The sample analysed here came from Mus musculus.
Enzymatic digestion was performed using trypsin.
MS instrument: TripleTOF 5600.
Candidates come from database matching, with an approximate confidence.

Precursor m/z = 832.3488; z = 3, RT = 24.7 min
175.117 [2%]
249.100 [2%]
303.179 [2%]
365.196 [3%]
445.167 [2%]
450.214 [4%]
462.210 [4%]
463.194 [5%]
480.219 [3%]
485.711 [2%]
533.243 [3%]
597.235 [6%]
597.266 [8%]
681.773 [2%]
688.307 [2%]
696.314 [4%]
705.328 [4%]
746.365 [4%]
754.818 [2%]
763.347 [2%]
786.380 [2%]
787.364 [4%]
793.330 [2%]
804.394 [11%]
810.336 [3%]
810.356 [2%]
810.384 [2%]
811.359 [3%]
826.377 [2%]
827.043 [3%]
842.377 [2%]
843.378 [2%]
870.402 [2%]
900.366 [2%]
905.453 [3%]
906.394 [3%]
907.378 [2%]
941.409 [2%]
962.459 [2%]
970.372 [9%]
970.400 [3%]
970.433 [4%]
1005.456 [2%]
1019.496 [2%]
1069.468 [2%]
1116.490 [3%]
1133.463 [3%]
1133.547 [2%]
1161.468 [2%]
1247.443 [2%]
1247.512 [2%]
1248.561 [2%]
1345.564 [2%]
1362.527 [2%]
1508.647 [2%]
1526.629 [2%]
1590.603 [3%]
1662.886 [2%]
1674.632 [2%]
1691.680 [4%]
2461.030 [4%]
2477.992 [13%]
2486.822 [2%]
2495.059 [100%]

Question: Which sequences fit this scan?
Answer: {"QHVDPQVTGGNDNYC[Carbamidomethyl]NVM[Oxidation]M[Oxidation]QR": "very strong"}

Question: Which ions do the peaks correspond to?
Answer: y1 = 175.117; b2-17 = 249.100; y2 = 303.179; b3 = 365.196; y3 = 450.214; b4-18 = 462.210; b4-17 = 463.194; b4 = 480.219; y10^2 = 681.773; b6-17 = 688.307; y5 = 696.314; b6 = 705.328; y6-64 = 746.365; b14-17^2 = 754.818; b14^2 = 763.347; b7-18 = 786.380; b7-17 = 787.364; y6-17 = 793.330; b7 = 804.394; y6 = 810.356; b16^2 = 900.366; b8 = 905.453; y7-64 = 906.394; b17-17^2 = 941.409; b9 = 962.459; y7 = 970.400; b10 = 1019.496; b11-17 = 1116.490; y8 = 1133.463; b11 = 1133.547; y9 = 1247.512; b12 = 1248.561; b13-17 = 1345.564; y10 = 1362.527; b14-17 = 1508.647; y13 = 1590.603; y14-17 = 1674.632; y14 = 1691.680; parent = 2495.059

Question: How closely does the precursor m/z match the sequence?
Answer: Against the calculated m/z of 832.3547, the error is -7.1 ppm.

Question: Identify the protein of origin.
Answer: Ribonuclease 4 (Rnase4, Q8C7E4), residues 40 to 60.

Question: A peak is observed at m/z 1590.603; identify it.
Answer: The peak at m/z 1590.603 is assigned to y13, which represents the last 13 residues (GGNDNYCNVMMQR), charge 1+.

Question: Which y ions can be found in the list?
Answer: y1, y2, y3, y5, y6, y7, y8, y9, y10, y13 and y14.